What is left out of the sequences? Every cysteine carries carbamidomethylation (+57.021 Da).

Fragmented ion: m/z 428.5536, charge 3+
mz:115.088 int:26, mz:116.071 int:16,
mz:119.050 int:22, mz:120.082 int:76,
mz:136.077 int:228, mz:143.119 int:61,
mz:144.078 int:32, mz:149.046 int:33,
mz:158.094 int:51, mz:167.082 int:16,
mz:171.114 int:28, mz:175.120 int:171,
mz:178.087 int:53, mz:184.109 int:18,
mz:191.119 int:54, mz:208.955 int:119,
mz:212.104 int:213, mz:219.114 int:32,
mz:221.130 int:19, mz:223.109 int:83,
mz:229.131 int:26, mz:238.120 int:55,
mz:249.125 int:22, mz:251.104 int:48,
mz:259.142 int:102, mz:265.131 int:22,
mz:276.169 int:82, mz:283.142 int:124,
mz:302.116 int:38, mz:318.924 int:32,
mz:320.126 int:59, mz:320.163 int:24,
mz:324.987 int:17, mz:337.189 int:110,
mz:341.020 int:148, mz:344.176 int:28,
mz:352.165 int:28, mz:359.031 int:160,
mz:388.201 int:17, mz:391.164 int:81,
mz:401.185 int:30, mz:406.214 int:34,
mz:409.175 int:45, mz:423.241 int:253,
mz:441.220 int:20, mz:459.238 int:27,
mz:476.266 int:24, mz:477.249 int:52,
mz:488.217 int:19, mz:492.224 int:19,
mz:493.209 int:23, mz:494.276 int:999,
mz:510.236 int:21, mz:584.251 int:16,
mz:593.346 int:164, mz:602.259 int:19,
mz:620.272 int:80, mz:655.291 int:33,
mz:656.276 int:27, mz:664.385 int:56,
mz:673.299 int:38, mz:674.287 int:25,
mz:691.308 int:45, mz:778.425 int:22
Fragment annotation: y1 at 175.120, y2 at 276.169, y3 at 423.241, y4 at 494.276, y5 at 593.346, y6 at 664.385, y7 at 778.425, b2 at 251.104, b4 at 409.175, b6 at 620.272, b7 at 691.308, y1-NH3 at 158.094, y2-NH3 at 259.142, y3-NH3 at 406.214, y4-H2O at 476.266, y4-NH3 at 477.249, b3-H2O at 320.126, b4-H2O at 391.164, b5-H2O at 488.217, b6-H2O at 602.259, b7-H2O at 673.299, b7-NH3 at 674.287, a2 at 223.109, internal AV-CO at 143.119, internal AV at 171.114, internal PN-CO at 184.109, internal AF-CO at 191.119, internal PN at 212.104, internal AF at 219.114, internal FT-CO at 221.130, internal FT at 249.125, internal APN at 283.142, internal AFT at 320.163, imm. F at 120.082, imm. Y at 136.077
Candidate peptides: {"YSSAPNAVAFTR": "99%"}
Mods: none; Formula: C57H86N16O18; Calculated mass: 1282.6306 Da; Mass error: +6.5 ppm; Bonds covered: 9 of 11; Protein: Ras-specific guanine nucleotide-releasing factor RalGPS2 (RALGPS2, Q86X27); Order not fixed by the main ion series: Y1-S2, S3-A4

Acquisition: The sample is from Homo sapiens. The sample was digested using trypsin. Fragmented by HCD.